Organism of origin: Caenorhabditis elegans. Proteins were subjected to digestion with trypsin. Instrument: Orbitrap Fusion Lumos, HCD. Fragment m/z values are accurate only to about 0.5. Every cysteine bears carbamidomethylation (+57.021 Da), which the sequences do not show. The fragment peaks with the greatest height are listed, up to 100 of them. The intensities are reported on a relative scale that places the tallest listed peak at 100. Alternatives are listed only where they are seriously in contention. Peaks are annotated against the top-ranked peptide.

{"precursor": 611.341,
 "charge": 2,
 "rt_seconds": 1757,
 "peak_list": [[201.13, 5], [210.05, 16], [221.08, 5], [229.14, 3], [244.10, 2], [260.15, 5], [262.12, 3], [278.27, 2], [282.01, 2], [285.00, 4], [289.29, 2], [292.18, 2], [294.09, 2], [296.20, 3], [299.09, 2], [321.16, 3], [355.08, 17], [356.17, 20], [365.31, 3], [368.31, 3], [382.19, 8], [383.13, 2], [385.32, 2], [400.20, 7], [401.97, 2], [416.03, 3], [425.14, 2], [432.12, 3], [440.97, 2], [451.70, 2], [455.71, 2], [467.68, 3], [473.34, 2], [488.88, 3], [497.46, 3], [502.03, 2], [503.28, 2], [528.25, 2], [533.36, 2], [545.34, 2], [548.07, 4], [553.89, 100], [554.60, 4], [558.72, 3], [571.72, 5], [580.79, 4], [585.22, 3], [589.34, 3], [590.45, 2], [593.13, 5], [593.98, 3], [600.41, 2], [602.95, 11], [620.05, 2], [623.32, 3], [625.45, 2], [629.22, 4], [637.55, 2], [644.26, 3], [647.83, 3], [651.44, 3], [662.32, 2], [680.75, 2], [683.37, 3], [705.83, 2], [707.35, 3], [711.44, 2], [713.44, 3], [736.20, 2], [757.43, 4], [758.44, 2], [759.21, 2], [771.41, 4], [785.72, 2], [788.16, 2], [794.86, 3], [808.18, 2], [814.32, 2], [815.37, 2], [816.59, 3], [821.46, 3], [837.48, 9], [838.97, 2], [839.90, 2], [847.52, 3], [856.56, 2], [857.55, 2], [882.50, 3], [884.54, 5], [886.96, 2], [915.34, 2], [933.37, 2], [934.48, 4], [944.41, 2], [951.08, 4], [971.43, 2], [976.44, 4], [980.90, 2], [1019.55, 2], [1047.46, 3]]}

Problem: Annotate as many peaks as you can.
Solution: y5 = 651.44; y6 = 837.48; y8^2 = 553.89; b2 = 229.14; b3 = 385.32; b6 = 771.41; b7 = 884.54; b8 = 1047.46; y2-NH3 = 321.16; b3-NH3 = 368.31; a2 = 201.13

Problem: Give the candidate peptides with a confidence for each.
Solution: DIRWTVLYR - near certain, 98%

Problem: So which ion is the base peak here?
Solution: Identity of m/z 553.89: y8^2 - the last 8 residues (IRWTVLYR), charge 2+.

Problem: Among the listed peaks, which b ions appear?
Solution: b2, b3, b6, b7 and b8.

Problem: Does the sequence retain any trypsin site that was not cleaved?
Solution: It contains 1, located after R3.

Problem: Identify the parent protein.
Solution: Large ribosomal subunit protein eL24 (rpl-24, O01868), residues 48 to 56.